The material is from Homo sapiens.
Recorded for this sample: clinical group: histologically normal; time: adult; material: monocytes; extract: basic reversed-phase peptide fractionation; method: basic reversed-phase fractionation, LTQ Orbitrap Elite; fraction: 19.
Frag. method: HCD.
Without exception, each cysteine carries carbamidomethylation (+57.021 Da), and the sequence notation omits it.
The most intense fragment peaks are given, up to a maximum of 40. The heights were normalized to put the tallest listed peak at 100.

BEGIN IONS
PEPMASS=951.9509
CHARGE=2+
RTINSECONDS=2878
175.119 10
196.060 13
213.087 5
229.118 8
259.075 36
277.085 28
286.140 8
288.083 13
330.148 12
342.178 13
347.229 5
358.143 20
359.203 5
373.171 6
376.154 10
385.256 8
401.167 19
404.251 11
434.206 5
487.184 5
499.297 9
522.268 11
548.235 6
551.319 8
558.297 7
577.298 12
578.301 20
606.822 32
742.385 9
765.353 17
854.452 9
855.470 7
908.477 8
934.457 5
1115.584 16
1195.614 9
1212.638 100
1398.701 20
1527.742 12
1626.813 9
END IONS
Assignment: EM[Oxidation]VEGEPPYLNENPLR
Confidence in the match: near certain
Could also be: none in contention
Formula: C82H127N21O29S
Calculated mass: 1901.8829 Da
Precursor mass error: +2.3 ppm
Order not fixed by the main ion series: E1-M2, G5-E6, P8-Y9, N11-E12, P14-L15
Peak identities: y10 (1212.638); b2-H2O (259.075); y10^2+ (606.822); b2 (277.085); b3-H2O (358.143); y12 (1398.701); y9 (1115.584); y13 (1527.742); y1 (175.119); b3 (376.154); y4 (499.297); y6 (742.385); y10-NH3 (1195.614); y14 (1626.813); y3 (385.256); internal VE (229.118); internal VEG (286.140); y9^2+ (558.297); y7 (855.470); b2-CH4SO (213.087); b4-H2O (487.184)